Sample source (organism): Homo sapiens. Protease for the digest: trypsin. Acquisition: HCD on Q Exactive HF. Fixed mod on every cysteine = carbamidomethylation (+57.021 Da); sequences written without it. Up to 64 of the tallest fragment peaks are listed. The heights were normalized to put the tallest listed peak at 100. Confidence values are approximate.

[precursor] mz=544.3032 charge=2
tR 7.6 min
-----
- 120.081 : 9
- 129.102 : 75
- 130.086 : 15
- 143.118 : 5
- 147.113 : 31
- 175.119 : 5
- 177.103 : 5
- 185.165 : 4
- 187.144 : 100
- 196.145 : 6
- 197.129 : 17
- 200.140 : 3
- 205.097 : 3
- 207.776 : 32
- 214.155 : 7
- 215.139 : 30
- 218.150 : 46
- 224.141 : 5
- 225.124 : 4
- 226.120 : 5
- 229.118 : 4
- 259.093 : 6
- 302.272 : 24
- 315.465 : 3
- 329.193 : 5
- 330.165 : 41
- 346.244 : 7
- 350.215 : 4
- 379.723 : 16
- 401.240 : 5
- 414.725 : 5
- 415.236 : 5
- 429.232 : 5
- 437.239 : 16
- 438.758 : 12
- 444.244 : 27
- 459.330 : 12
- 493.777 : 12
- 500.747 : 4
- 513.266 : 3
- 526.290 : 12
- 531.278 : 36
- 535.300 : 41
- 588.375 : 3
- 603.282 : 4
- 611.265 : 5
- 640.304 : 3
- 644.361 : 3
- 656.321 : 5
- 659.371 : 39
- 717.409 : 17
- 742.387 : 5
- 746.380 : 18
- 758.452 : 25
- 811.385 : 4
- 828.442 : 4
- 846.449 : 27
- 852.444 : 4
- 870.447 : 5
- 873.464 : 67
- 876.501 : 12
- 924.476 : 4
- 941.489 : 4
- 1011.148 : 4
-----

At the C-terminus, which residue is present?
Lysine (K)

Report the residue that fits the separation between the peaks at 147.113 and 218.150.
The gap is 71.037, which matches alanine (A), residue mass 71.037.

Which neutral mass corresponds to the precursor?
Multiplying (m/z − 1.00728) by 2 gives a neutral mass of 1086.592 Da.

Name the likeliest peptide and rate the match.
TLDVKSPEAK (99%)

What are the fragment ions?
147.11 is y1 | 218.15 is y2 | 444.24 is y4 | 531.28 is y5 | 659.37 is y6 | 379.72 is y7^2 | 873.46 is y8 | 437.24 is y8^2 | 493.78 is y9^2 | 215.14 is b2 | 330.17 is b3 | 429.23 is b4 | 644.36 is b6 | 870.45 is b8 | 941.49 is b9 | 129.10 is y1-H2O | 130.09 is y1-NH3 | 200.14 is y2-H2O | 513.27 is y5-H2O | 197.13 is b2-H2O | 852.44 is b8-H2O | 924.48 is b9-NH3 | 187.14 is a2 | 401.24 is a4 | 535.30 is parent-H2O^2 | 229.12 is internal LD